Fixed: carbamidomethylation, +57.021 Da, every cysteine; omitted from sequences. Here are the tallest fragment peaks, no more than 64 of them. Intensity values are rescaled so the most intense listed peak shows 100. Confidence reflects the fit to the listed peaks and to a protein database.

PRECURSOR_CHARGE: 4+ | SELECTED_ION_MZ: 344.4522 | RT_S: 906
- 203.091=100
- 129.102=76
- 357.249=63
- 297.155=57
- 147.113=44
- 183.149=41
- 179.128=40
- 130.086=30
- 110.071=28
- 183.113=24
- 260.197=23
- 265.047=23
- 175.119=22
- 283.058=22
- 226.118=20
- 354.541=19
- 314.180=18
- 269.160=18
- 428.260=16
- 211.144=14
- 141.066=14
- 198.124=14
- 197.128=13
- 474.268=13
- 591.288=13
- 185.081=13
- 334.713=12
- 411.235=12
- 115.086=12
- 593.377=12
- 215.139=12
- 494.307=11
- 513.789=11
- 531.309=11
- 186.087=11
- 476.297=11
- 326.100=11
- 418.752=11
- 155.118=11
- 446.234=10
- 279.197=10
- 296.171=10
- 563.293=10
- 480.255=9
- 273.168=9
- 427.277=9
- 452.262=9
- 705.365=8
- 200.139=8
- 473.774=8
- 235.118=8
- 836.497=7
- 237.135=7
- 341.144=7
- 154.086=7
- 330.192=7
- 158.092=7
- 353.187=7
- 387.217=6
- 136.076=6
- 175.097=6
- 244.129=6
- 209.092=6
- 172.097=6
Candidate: KANPQDKVHPIK
Probability correct: 99%
Lower-ranked matches: nothing close
Molecular formula: C61H103N19O17; Calculated monoisotopic mass: 1373.7779 Da; Precursor error: +1.3 ppm; Share of listed intensity explained: 62%; Backbone bonds with an ion: 9 of 11; Source protein: ARF GTPase-activating protein GIT1 (GIT1, Q9Y2X7)
Matched peaks:
110.071: H immonium
129.102: y1-H2O
130.086: y1-NH3
147.113: y1
158.092: internal AN-CO
179.128: y3++
183.113: b2-NH3
183.149: internal PI-CO
186.087: internal AN
198.124: internal PQ-CO
200.139: b2
211.144: internal PI
226.118: internal PQ
235.118: internal HP
237.135: internal VH
244.129: internal DK
260.197: y2
296.171: b3-H2O
297.155: b3-NH3
314.180: b3
341.144: internal PQD
354.541: y9+++
357.249: y3
411.235: b4
418.752: y7++
473.774: y8-H2O++
474.268: y8-NH3++
476.297: y4-H2O
480.255: internal DKVH
494.307: y4
531.309: y9++
593.377: y5
705.365: internal PQDKVH
836.497: y7

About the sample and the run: Sample source (organism): Homo sapiens. Conditions of this sample: clinical group: histologically normal; time: adult; material: frontal cortex; extract: basic reversed-phase peptide fractionation; method: basic reversed-phase fractionation, LTQ Orbitrap Elite; fraction: 08. Protease for the digest: trypsin. Peptide fragmentation: HCD.